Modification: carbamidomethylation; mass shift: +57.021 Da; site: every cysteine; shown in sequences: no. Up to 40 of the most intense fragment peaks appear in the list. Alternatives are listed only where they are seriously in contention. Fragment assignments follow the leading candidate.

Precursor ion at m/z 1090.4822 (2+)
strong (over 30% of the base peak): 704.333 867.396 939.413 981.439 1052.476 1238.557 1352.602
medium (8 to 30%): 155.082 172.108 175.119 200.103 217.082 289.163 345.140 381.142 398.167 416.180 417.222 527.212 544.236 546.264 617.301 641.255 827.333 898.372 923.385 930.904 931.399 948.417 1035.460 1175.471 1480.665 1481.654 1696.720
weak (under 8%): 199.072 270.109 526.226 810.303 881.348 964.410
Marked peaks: 175.119 y1 +R, 289.163 y2 +N, 417.222 y3 +Q, 546.264 y4 +E, 617.301 y5 +A, 704.333 y6 +S, 867.396 y7 +Y, 981.439 y8 +N, 1052.476 y9 +A, 1238.557 y10 +W, 1352.602 y11 +N, 1480.665 y12 +Q, 1696.720 y14 +SE, 948.417 y16²⁺ +QA, 964.410 y8-NH3, 1035.460 y9-NH3, 939.413 y16-H2O²⁺, 172.108 internal-QA-CO, 199.072 internal-SE-H2O, 200.103 internal-QA, 217.082 internal-SE, 345.140 internal-SEQ, 416.180 internal-QASE
ID: (ac)-NKQASEQNWANYSAEQNR 90%
PTMs: acetylation on the N-terminus; Elemental formula: C90H134N30O34; Calculated mass: 2178.9679 Da; Intensity explained: 74%; Bond coverage: 14 of 17; Observed mass: 2178.950 Da; Order not shown by the fragments: N1-K2, Q3-A4, S5-E6

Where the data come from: Species sampled: Homo sapiens. The sample: material: cultured cells; method: SILAC triplex (light, medium, heavy), Q Exactive HCD DDA; mixed cell types: embryonic stem cells, embryonic stem cell-derived MSC, bone marrow-derived MSC; extract: nuclear protein fraction; fraction: 2. Fragmentation method: HCD.